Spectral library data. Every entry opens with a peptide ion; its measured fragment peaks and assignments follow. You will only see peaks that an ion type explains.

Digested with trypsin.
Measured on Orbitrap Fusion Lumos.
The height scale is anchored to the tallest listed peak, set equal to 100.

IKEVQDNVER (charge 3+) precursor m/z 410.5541
175.119 [76.4] <y1>, 242.186 [21.2] <b2>, 286.148 [29.2] <y2-H2O>
287.136 [19.1] <y2-NH3>, 304.162 [100.0] <y2>, 353.218 [16.1] <b3-H2O>
357.213 [15.6] <int KEV>, 371.229 [40.8] <b3>, 403.230 [78.6] <y3>
500.247 [34.9] <y4-NH3>, 517.273 [84.1] <y4>, 615.274 [38.8] <y5-NH3>
632.300 [84.0] <y5>, 742.347 [13.5] <y6-H2O>, 743.333 [34.1] <y6-NH3>
760.357 [25.2] <y6>, 842.401 [16.1] <y7-NH3>, 859.426 [32.3] <y7>
971.444 [24.7] <y8-NH3>, 988.467 [24.1] <y8>, 1099.537 [13.3] <y9-NH3>
1116.566 [14.8] <y9>
How sure: almost certain

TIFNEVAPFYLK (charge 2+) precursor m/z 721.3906
171.113 [7.5] <int VA>, 187.144 [100.0] <a2>, 215.139 [27.5] <b2>
217.134 [8.6] <int PF-CO>, 244.093 [7.4] <int NE>, 245.128 [12.0] <int PF>
260.196 [9.9] <y2>, 262.119 [18.6] <int FN>, 391.162 [12.4] <int FNE>
408.191 [32.4] <int PFY>, 423.260 [13.8] <y3>, 667.379 [80.8] <y5>
837.481 [37.5] <y7>, 966.521 [10.7] <y8>, 1080.561 [17.7] <y9>
1227.632 [33.4] <y10>
How sure: almost certain